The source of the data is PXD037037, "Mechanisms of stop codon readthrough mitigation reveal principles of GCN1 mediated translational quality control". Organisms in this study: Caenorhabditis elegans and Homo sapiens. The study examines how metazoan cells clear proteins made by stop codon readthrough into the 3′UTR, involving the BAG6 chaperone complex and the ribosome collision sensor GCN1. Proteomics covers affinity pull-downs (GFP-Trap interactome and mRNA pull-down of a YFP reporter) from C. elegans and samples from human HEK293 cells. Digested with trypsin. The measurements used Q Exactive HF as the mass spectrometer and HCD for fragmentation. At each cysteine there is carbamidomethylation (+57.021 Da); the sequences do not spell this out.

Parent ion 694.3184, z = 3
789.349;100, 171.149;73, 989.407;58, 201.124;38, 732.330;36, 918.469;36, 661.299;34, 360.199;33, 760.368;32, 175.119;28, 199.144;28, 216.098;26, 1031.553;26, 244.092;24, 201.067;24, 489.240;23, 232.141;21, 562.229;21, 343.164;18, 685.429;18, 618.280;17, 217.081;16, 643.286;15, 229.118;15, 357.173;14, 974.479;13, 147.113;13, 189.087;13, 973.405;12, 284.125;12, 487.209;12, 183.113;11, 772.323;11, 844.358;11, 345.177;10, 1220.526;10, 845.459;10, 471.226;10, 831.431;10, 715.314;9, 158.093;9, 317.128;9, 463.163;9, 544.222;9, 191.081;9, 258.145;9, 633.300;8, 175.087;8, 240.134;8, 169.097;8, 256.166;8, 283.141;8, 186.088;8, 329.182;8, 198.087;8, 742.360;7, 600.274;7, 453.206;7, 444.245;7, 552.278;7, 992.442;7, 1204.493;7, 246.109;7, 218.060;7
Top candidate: VVGCSSAVVTNW(diox)GNEEQGR
Estimated confidence: high
Elemental formula: C84H133N27O33S | Theoretical neutral mass: 2079.9280 Da | Share of listed intensity explained: 65% | Backbone bonds with an ion: 11 of 18 | Neutral mass: 2079.933 Da | Residues the ladder does not order: C4-A7, V9-W12
Fragment matches:
y1: 175.119
y2: 232.141
y3: 360.199
y4: 489.240
y5: 618.280
y6: 732.330
y7: 789.349
b2: 199.144
b3: 256.166
b7: 661.299
b8: 760.368
y1-NH3: 158.093
y4-H2O: 471.226
y5-H2O: 600.274
y7-NH3: 772.323
y8-H2O: 989.407
y10-H2O: 1204.493
b7-H2O: 643.286
b8-H2O: 742.360
a2: 171.149
a7: 633.300
int(VT-H2O): 183.113
int(QG): 186.088
int(TN-H2O): 198.087
int(VT): 201.124
int(TN): 216.098
int(GC): 218.060
int(SAV-H2O): 240.134
int(NE): 244.092
int(SSA): 246.109
int(SAV): 258.145
int(VGC): 317.128
int(SSAV): 345.177